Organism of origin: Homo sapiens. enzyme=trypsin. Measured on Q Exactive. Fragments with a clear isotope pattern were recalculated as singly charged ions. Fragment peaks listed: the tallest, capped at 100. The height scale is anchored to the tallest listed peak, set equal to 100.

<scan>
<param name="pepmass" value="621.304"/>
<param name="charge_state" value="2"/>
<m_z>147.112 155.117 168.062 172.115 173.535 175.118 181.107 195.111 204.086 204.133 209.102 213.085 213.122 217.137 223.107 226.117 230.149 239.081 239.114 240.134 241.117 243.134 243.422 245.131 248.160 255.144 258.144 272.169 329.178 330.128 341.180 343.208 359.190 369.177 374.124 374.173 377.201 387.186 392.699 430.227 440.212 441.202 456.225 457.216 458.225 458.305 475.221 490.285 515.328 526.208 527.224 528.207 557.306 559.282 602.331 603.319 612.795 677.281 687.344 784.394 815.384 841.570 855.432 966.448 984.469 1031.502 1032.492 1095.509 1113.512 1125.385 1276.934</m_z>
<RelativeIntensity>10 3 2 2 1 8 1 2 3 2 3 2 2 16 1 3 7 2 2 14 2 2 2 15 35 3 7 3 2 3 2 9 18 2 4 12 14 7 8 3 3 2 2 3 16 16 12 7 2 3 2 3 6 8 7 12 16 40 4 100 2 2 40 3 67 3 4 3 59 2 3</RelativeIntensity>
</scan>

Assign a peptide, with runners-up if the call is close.
KEEAPQSEAPR (90%)

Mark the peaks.
175.12 is y1; 272.17 is y2; 343.21 is y3; 559.28 is y5; 687.34 is y6; 784.39 is y7; 392.70 is y7++; 855.43 is y8; 984.47 is y9; 1113.51 is y10; 258.14 is b2; 387.19 is b3; 458.23 is b4; 255.14 is y2-NH3; 966.45 is y9-H2O; 1095.51 is y10-H2O; 240.13 is b2-H2O; 241.12 is b2-NH3; 369.18 is b3-H2O; 440.21 is b4-H2O; 441.20 is b4-NH3; 230.15 is a2; 359.19 is a3; 430.23 is a4; 612.80 is precursor-NH3++; 226.12 is int(PQ); 330.13 is int(EEA)

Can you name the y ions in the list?
y1, y2, y3, y5, y6, y7, y8, y9 and y10.

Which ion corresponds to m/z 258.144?
The signal at m/z 258.144 is annotated b2: the first 2 residues (KE), charge 1+.

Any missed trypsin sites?
1, after K1.

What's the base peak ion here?
m/z 784.394 is due to y7, that is, the last 7 residues (PQSEAPR), charge 1+.